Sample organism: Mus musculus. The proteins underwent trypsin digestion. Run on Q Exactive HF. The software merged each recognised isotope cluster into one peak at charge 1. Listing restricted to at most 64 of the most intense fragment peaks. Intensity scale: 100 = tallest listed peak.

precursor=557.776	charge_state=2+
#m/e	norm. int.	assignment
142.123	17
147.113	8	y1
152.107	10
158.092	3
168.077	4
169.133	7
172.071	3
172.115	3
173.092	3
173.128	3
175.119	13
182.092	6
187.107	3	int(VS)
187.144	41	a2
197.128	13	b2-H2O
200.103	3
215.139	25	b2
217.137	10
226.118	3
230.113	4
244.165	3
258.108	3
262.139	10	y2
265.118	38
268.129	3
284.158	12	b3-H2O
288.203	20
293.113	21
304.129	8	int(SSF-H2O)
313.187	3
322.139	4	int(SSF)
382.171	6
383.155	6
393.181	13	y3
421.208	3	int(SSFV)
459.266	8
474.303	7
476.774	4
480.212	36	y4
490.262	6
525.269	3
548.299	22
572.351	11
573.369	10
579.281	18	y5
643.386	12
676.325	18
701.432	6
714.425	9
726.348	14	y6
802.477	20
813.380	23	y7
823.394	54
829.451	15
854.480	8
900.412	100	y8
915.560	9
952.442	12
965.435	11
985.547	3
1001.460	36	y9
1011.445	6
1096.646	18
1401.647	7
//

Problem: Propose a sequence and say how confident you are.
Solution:
1. LTSSFVSMDK (99%)

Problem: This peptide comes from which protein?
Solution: Terminal uridylyltransferase 4 (Tut4, B2RX14), residues 204 to 213.